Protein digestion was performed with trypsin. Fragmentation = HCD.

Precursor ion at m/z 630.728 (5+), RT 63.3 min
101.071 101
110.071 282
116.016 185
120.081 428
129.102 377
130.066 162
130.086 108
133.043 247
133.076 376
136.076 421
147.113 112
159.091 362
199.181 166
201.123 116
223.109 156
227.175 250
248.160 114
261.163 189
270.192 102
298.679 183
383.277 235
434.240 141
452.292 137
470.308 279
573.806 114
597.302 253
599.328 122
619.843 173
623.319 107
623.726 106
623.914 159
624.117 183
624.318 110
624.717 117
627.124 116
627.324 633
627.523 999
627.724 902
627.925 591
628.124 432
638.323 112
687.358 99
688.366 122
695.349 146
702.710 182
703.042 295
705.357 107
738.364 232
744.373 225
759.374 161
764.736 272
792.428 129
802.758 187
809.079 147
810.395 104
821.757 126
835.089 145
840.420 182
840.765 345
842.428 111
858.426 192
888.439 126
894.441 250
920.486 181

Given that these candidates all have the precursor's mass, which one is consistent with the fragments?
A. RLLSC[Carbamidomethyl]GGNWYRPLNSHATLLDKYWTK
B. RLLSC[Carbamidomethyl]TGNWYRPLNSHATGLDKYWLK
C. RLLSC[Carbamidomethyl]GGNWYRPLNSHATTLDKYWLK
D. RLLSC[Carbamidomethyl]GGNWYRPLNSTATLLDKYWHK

The answer is RLLSC[Carbamidomethyl]GGNWYRPLNSHATLLDKYWTK, option A. Matching b and y ions: 18 for A, 5 for B, 15 for C and 13 for D.

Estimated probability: 99%
Peak annotations: 147.11 is y1 | 248.16 is y2 | 434.24 is y3 | 597.30 is y4 | 840.42 is y6 | 619.84 is y10 2+ | 688.37 is y11 2+ | 702.71 is y17 3+ | 764.74 is y18 3+ | 821.76 is y20 3+ | 840.77 is y21 3+ | 270.19 is b2 | 383.28 is b3 | 470.31 is b4 | 687.36 is b6 | 858.43 is b8 | 695.35 is b18 3+ | 809.08 is b21 3+ | 129.10 is y1-H2O | 130.09 is y1-NH3 | 627.12 is precursor-H2O 5+ | 627.32 is precursor-NH3 5+ | 110.07 is immonium H | 133.04 is immonium C(cam) | 136.08 is immonium Y | 159.09 is immonium W | 627.52 is precursor-NH3 5+ 13C | 627.72 is precursor-NH3 5+ 13C2 | 627.93 is precursor-NH3 5+ 13C3 | 703.04 is y17 3+ 13C